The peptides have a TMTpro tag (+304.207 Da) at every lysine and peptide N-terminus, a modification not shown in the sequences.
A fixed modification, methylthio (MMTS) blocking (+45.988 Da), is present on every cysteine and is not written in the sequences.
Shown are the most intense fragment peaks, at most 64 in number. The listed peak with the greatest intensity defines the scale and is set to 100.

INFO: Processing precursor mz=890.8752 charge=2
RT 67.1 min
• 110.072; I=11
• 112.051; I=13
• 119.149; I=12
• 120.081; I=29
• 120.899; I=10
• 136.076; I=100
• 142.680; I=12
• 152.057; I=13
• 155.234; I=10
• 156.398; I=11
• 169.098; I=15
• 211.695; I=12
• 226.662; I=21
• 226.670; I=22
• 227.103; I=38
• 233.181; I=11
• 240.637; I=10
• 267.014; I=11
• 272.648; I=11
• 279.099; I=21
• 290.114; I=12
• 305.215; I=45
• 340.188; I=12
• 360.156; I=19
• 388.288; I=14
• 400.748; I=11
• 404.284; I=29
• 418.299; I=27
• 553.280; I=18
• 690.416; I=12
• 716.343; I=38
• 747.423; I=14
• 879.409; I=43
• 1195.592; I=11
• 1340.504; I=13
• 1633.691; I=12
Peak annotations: 404.284 is b1 +V, 553.280 is b2 +C, 716.343 is b3 +Y, 879.409 is b4 +Y, 279.099 is y2-NH3, 136.076 is Y immonium, 305.215 is intact tag
Best hit: VCYYYDGDVGNY [50%]
Neutral mass: 1779.736 Da

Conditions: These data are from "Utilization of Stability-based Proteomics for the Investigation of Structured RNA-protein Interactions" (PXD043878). Sample from Homo sapiens. Sample details: strain: LNCaP; material: nuclear lysate. enzyme=trypsin. Mass spectrometer: Orbitrap Exploris 480. Fragmentation method: HCD.